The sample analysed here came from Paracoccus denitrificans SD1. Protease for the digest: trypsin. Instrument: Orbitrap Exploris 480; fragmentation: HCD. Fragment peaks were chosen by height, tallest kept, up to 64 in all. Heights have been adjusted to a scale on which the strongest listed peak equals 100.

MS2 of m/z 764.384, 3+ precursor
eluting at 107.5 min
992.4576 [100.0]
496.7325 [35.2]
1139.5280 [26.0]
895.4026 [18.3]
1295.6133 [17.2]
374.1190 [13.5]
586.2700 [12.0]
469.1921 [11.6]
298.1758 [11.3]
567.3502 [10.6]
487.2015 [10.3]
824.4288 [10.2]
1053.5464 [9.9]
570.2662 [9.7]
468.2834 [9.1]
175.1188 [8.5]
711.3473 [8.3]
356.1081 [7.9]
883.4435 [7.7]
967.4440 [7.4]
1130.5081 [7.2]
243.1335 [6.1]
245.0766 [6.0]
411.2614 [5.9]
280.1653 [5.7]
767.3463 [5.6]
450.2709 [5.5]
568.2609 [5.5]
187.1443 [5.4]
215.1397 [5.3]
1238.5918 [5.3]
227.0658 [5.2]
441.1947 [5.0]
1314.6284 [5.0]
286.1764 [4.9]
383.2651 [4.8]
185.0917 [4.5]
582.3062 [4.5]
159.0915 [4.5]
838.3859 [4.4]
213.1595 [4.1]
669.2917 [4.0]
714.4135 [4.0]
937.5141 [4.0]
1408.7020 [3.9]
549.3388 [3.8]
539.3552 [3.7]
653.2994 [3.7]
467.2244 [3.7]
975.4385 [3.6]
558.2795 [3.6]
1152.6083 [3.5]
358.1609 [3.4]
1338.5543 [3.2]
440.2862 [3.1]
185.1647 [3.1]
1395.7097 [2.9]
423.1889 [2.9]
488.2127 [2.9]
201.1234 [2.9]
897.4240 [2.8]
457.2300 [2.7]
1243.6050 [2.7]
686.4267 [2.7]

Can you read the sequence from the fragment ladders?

Given a precursor m/z of 764.384 and a charge of 3+, the neutral mass equals 2290.130 Da.

The y series goes from the C-terminus, and its starting value is water plus a proton (19.018):
y1 175.1188: +156.1010 = R
y3 467.2244: +292.1056 = maybe E + Y; order not shown
y4 653.2994: +186.0750 = W
y5 767.3463: +114.0469 = N
y6 838.3859: +71.0396 = A
y7 895.4026: +57.0167 = G
y8 992.4576: +97.0550 = P
y9 1139.5280: +147.0704 = F
y10 1238.5918: +99.0638 = V
y11 1295.6133: +57.0215 = G
y12 1408.7020: +113.0887 = L/I
Subtracting the last y ion from MH+: 882.44 = a gap, not read here

b series, read from the N-terminus, starting from a proton (1.007):
b2 245.0766: +244.0693 = maybe D + E, or M(+15.99) + P; order not shown
b3 374.1190: +129.0424 = E
b4 487.2015: +113.0825 = L/I
b5 586.2700: +99.0685 = V
b? 883.4435: +297.1735 = a gap, not read here
b? 1053.5464: +170.1029 = maybe A + V, or G + L/I; order not shown
b? 1152.6083: +99.0619 = V

Reading, N- to C-terminus: [244.0693]ELV[297.1735]LGVFPGANW[292.1056]R (unresolved stretches are given as masses). Leu and Ile weigh the same, so both are written L.

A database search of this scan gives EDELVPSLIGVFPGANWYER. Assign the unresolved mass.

244.0693 Da is ED, whose residues add up to 244.070.
297.1735 Da is PSL, whose residues add up to 297.169.
292.1056 Da is YE, whose residues add up to 292.106.
The whole peptide comes to 2290.127 Da, against 2290.130 measured.

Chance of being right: 99%
Interpreted peaks: 159.0915: immonium W | 175.1188: y1 | 185.0917: int(PS) | 185.1647: int(LV-CO) | 201.1234: int(SL) | 213.1595: int(LV) | 215.1397: int(EL-CO) | 227.0658: b2-H2O | 243.1335: int(EL) | 245.0766: b2 | 280.1653: int(PSL-H2O) | 298.1758: int(PSL) | 356.1081: b3-H2O | 358.1609: int(DEL) | 374.1190: b3 | 383.2651: int(LIGV) | 411.2614: int(PSLI) | 457.2300: int(DELV) | 467.2244: y3 | 468.2834: int(PSLIG) | 469.1921: b4-H2O | 487.2015: b4 | 488.2127: y8-NH3++ | 496.7325: y8++ | 558.2795: a5 | 567.3502: int(PSLIGV) | 568.2609: b5-H2O | 570.2662: y9++ | 586.2700: b5 | 653.2994: y4 | 767.3463: y5 | 838.3859: y6 | 883.4435: b8 | 895.4026: y7 | 975.4385: y8-NH3 | 992.4576: y8 | 1053.5464: b10 | 1139.5280: y9 | 1152.6083: b11 | 1238.5918: y10 | 1295.6133: y11 | 1408.7020: y12